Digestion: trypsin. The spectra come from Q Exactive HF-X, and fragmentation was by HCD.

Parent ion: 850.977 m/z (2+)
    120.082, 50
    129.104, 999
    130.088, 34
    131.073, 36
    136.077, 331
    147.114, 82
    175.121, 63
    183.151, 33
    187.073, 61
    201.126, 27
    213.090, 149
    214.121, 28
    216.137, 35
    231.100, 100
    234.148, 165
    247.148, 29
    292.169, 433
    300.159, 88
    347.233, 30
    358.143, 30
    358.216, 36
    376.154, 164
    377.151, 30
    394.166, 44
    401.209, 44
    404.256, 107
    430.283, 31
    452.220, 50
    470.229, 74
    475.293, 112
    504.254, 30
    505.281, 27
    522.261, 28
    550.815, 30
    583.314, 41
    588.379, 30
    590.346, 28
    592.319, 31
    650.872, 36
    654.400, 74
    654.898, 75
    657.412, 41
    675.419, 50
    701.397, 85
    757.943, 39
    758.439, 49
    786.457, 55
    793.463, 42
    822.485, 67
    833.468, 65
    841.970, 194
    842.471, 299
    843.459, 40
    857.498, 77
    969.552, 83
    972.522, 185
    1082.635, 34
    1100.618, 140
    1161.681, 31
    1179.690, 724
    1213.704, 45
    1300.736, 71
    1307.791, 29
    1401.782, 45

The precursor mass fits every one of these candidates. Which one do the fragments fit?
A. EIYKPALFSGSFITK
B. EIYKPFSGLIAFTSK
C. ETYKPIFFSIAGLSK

C; ETYKPIFFSIAGLSK. How many b and y ions match? 2 for A, 3 for B and 17 for C.

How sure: firm, 99%
What each peak is:
m/z 129.104: y1-H2O
m/z 1179.690: y11
m/z 292.169: YK internal
m/z 136.077: immonium Y
m/z 842.471: prec-NH3^2
m/z 841.970: prec-H2O^2
m/z 234.148: y2
m/z 376.154: b3-H2O
m/z 213.090: b2-H2O
m/z 475.293: y5
m/z 404.256: y4
m/z 231.100: b2
m/z 969.552: y9
m/z 147.114: y1
m/z 654.898: y12^2 isotope
m/z 654.400: y12^2
m/z 822.485: y8
m/z 786.457: y14^2
m/z 675.419: y7
m/z 120.082: immonium F
m/z 394.166: b3
m/z 358.216: PIF internal
m/z 216.137: y2-H2O
m/z 130.088: y1-NH3
m/z 1082.635: y10
m/z 592.319: PIFFS internal
m/z 1161.681: y11-H2O
m/z 588.379: y6
m/z 347.233: y3
m/z 504.254: b4-H2O
m/z 1307.791: y12
m/z 590.346: y11^2
m/z 522.261: b4
m/z 201.126: SI internal